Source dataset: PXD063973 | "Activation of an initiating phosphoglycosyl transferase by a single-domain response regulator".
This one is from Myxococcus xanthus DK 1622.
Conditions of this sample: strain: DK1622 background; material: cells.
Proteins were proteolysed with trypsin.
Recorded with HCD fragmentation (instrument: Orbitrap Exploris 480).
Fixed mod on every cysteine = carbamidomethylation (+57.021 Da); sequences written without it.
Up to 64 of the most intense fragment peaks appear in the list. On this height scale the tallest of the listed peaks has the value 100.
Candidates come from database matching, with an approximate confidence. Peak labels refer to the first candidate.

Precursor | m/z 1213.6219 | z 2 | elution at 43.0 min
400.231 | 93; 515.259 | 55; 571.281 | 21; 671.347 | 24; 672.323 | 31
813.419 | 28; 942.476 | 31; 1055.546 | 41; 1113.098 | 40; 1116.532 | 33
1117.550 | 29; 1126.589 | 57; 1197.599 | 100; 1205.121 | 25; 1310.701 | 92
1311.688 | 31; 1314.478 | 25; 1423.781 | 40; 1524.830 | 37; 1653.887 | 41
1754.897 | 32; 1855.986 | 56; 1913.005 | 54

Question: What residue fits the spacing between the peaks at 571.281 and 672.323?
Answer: The residue mass of threonine (T) is 101.048, which matches the gap of 101.042.

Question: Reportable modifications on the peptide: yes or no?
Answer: No.

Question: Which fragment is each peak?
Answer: y12 at 1197.599, y3 at 400.231, y13 at 1310.701, y11 at 1126.589, y18 at 1855.986, y4 at 515.259, y19 at 1913.005, y16 at 1653.887, y10 at 1055.546, y14 at 1423.781, y15 at 1524.830, b11 at 1116.532, y17 at 1754.897, b7 at 672.323, y9 at 942.476, y8 at 813.419, parent-NH3++ at 1205.121, y6 at 671.347, b6 at 571.281

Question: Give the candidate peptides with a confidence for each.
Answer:
1. SDPTLGTTETLIAALEAAGVDPQR: confident

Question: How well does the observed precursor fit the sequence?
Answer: Error -1.8 ppm vs. calculated m/z 1213.6241.

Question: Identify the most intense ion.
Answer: The peak at m/z 1197.599 comes from y12, that is, the last 12 residues (AALEAAGVDPQR), charge 1+.

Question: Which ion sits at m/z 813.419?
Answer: Assignment for m/z 813.419: y8, i.e. the last 8 residues (AAGVDPQR), charge 1+.